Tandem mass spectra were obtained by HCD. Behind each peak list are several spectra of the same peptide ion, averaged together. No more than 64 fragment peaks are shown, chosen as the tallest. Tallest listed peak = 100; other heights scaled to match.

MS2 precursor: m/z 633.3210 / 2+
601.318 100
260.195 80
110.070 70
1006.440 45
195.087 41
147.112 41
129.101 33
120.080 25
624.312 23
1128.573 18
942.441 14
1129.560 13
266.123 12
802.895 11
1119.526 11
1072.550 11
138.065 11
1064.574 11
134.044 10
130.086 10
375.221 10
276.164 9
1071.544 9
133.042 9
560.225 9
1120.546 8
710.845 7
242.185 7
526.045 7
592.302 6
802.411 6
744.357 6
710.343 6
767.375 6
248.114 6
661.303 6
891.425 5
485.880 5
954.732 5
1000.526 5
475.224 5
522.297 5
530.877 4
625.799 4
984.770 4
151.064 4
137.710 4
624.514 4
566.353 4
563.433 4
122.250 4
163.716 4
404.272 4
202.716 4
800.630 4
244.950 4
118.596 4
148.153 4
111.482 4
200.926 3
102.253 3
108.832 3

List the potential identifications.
{"HGAFM(+15.99)LAFDLK": "99%"}

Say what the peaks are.
110.07 = immonium H, 120.08 = immonium F, 129.10 = y1-H2O, 130.09 = y1-NH3, 147.11 = y1, 195.09 = b2, 242.19 = y2-H2O, 248.11 = b3-H2O, 260.20 = y2, 266.12 = b3, 375.22 = y3, 522.30 = y4, 560.23 = b5, 601.32 = precursor-CH4SO(2+), 624.31 = precursor-H2O(2+), 744.36 = b7, 891.43 = b8, 942.44 = b9-CH4SO, 1000.53 = y8, 1006.44 = b9, 1064.57 = y10-CH4SO, 1071.54 = y9, 1072.55 = y9 isotope, 1119.53 = b10, 1120.55 = b10 isotope, 1128.57 = y10, 1129.56 = y10 isotope

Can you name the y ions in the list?
y1, y2, y3, y4, y8, y9 and y10.

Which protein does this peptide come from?
Alpha-1-acid glycoprotein 2 (Orm2, P07361), residues 126 to 136 (other genes whose proteins hold it: 1).